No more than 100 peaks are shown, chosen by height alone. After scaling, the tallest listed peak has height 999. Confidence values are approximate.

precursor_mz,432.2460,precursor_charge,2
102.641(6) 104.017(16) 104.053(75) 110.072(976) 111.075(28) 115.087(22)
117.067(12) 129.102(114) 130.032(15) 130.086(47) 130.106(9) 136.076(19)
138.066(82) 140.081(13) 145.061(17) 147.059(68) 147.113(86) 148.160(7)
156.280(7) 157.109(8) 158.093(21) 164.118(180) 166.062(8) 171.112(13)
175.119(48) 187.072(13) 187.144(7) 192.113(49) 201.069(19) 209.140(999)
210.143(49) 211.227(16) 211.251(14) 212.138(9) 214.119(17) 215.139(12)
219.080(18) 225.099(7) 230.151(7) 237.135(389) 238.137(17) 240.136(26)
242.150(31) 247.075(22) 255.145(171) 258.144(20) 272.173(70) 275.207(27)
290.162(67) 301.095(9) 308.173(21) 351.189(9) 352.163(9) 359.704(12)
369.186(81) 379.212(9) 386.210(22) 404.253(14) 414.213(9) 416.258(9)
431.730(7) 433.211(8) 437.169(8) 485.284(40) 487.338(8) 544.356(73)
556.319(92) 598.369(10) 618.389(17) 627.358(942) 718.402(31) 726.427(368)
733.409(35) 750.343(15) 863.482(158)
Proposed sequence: HVAAVNPR
Confidence: 99%
PTMs: none; Molecular formula: C37H62N14O10; Calculated monoisotopic mass: 862.4773 Da; Mass error: +0.1 ppm; Share of listed intensity explained: 77%; Cleavages seen: 6 of 7; Residues the ladder does not order: V5-N6
Fragment annotation:
110.072 imm H
111.075 imm H iso1
157.109 y1-H2O
158.093 y1-NH3
171.112 int(VA)
175.119 y1
209.140 a2
210.143 a2 iso1
214.119 int(VN)
237.135 b2
238.137 b2 iso1
242.150 int(VAA)
255.145 y2-NH3
272.173 y2
290.162 b3-H2O
308.173 b3
369.186 y3-NH3
379.212 b4
485.284 y4
556.319 y5
627.358 y6
726.427 y7
863.482 parent

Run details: Source species: Bacillus subtilis subsp. subtilis str. 168. The sample: strain: 168. Enzyme used for proteolysis: trypsin. MS instrument: Q Exactive.